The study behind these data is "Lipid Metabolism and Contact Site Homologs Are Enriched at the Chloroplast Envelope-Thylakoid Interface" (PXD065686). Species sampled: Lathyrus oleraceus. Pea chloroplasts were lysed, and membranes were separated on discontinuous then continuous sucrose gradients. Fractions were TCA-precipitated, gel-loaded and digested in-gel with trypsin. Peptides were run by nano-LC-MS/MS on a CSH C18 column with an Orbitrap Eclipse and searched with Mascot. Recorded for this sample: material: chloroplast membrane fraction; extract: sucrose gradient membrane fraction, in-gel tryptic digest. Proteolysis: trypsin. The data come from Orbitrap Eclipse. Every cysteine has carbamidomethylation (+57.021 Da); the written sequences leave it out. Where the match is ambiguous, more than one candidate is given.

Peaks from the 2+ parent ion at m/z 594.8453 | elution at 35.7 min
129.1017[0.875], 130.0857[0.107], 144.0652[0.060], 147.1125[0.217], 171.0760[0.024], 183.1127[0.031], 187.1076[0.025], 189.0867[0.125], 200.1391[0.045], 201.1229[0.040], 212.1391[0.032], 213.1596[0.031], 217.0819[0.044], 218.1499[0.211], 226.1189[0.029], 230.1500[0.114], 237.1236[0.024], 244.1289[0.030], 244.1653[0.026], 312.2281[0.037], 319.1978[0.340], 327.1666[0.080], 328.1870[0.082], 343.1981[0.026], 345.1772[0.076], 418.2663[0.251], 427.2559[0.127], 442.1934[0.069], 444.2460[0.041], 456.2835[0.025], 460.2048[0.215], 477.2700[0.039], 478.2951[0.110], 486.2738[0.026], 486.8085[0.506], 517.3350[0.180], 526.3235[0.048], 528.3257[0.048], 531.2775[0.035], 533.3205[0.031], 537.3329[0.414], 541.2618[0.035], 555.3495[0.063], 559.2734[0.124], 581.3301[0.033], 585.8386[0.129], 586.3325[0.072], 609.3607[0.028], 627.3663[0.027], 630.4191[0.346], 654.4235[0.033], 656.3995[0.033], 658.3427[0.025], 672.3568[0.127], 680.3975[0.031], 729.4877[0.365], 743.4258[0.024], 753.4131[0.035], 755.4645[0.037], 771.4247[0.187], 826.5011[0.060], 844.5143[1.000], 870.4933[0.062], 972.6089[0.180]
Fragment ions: y1-H2O 129.1017, y1-NH3 130.0857, y1 147.1125, a2 189.0867, y2-H2O 200.1391, y2-NH3 201.1229, TK-H2O internal 212.1391, VL internal 213.1596, b2 217.0819, y2 218.1499, TK internal 230.1500, KD internal 244.1289, VLV internal 312.2281, y3 319.1978, b3-H2O 327.1666, DVL internal 328.1870, KDV internal 343.1981, b3 345.1772, y4 418.2663, DVLV internal 427.2559, b4-H2O 442.1934, TKDV internal 444.2460, KDVL internal 456.2835, b4 460.2048, b9-H2O++ 477.2700, y9-NH3++ 478.2951, b9++ 486.2738, y9++ 486.8085, y5 517.3350, y10-H2O++ 528.3257, a5 531.2775, y10++ 537.3329, b5-H2O 541.2618, b5 559.2734, prec-H2O++ 585.8386, prec-NH3++ 586.3325, y6 630.4191, b6 672.3568, y7 729.4877, a7 743.4258, b7-H2O 753.4131, b7 771.4247, y8-H2O 826.5011, y8 844.5143, b8 870.4933, y9 972.6089
Interpretation: DTKDVLVVTAK
Estimated confidence: secure
Mods: none; Monoisotopic mass: 1187.6762 Da; Backbone bonds with an ion: 10 of 10; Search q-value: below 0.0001; Protein: ADP,ATP carrier protein (KIW84_077087, A0A9D4W1I7); Precursor neutral mass: 1187.676 Da